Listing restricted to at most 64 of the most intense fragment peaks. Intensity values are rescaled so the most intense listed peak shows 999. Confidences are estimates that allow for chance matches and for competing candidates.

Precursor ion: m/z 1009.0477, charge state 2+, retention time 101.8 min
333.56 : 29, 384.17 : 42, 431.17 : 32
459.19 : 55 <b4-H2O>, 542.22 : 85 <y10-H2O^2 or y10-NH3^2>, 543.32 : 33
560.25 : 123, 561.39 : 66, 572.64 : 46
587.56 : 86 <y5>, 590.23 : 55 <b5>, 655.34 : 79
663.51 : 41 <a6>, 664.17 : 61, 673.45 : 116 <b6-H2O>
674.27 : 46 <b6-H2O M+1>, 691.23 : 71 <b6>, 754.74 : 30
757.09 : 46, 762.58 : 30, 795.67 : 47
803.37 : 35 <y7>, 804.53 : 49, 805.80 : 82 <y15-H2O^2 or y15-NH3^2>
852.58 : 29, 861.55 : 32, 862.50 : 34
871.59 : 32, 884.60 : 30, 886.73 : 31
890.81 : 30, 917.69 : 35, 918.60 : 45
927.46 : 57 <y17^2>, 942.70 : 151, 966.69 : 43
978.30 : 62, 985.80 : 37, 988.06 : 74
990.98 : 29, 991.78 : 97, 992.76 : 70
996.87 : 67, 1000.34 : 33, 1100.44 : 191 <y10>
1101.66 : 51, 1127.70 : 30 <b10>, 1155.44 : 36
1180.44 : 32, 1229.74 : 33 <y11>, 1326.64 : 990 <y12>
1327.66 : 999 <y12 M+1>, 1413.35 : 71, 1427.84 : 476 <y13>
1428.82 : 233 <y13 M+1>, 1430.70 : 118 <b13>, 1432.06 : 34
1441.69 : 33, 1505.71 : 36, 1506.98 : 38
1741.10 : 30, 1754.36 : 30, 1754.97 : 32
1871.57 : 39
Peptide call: YILSLTPEPLSTDPLMVK (99%)
Precursor mass error: -2.2 ppm; Matched intensity: 64%; Protein: Putative tyrosine-protein phosphatase OCA6 (OCA6, Q12454); Order not shown by the fragments: I2-L5, P9-L10, T12-D13, P14-K18

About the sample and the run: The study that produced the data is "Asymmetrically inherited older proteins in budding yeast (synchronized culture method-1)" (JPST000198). Sample source (organism): Saccharomyces cerevisiae. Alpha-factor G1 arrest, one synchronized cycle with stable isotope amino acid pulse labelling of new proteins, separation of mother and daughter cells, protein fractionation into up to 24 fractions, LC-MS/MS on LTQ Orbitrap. Proteins were proteolysed with trypsin. Spectra were acquired on LTQ Orbitrap. Expect fragment mass errors of up to 0.5 m/z.